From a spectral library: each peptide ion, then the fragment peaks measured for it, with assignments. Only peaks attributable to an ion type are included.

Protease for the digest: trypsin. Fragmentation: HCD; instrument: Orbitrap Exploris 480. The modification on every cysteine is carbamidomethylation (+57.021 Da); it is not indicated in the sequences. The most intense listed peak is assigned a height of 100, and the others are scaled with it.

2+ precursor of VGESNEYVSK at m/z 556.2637
129.1014 56 a2
130.0857 10 y1-NH3
136.0749 46 Y immonium
147.1121 21 y1
157.0962 63 b2
159.0750 9 internal GE-CO
187.0702 20 internal GE
202.0812 10 internal SN
216.1334 7 y2-H2O
234.1435 53 y2
244.0916 9 internal NE
258.1439 5 a3
274.1020 6 internal GES
286.1369 10 b3
293.1141 5 internal EY
313.1134 7 internal ESN-H2O
331.1234 17 internal ESN
333.2115 27 y3
407.1566 9 internal NEY
494.1850 11 internal SNEY
496.2730 30 y4
599.2307 4 b6-NH3
625.3158 15 y5
739.3580 18 y6
779.3181 8 b7
826.3896 56 y7
937.4157 5 y8-H2O
955.4276 19 y8
994.4377 10 y9-H2O
1012.4521 100 y9
Conf.: 99%

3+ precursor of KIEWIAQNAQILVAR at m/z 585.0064
158.0917 13 y1-NH3
159.0907 10 W immonium
175.1179 52 y1
185.1639 11 internal LV-CO
200.1021 27 internal AQ
213.1589 9 internal LV
229.1290 15 y2-NH3
246.1546 21 y2
314.1439 15 internal AQN
316.1280 11 internal EW
345.2210 37 y3
371.2245 14 b3
385.1793 10 internal AQNA
429.2088 15 internal IEW
458.3064 93 y4
527.7856 9 b9^2
557.3057 14 b4
571.3902 100 y5
670.3887 44 b5
682.4199 15 y6-NH3
699.4489 76 y6
724.4036 21 b6-NH3
741.4263 26 b6
770.4886 25 y7
852.4642 30 b7-NH3
869.4847 19 b7
884.5278 25 y8
983.5273 13 b8
1054.5658 9 b9
Conf.: 99%

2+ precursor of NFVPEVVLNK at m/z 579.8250
120.0800 28 F immonium
129.1015 9 y1-H2O
130.0856 3 y1-NH3
147.1120 7 y1
197.1268 1 internal VP
199.1069 4 internal PE-CO
199.1434 2 internal VV
213.1582 2 internal VL
227.1012 20 internal PE
228.1323 2 internal LN
234.1222 100 a2
244.1284 4 y2-NH3
245.0908 6 b2-NH3
261.1539 11 y2
262.1169 59 b2
326.1692 38 internal VPE
328.1863 3 internal EVV
343.1735 9 b3-H2O
344.1586 9 b3-NH3
357.2148 2 y3-NH3
361.1849 39 b3
374.2374 16 y3
399.7370 17 y7^2
425.2364 32 internal VPEV
473.3057 12 y4
538.3199 13 internal PEVVL
572.3734 10 y5
652.3578 4 internal PEVVLN
701.4148 5 y6
781.4423 5 y7-NH3
798.4673 66 y7
897.5366 10 y8
Conf.: 99%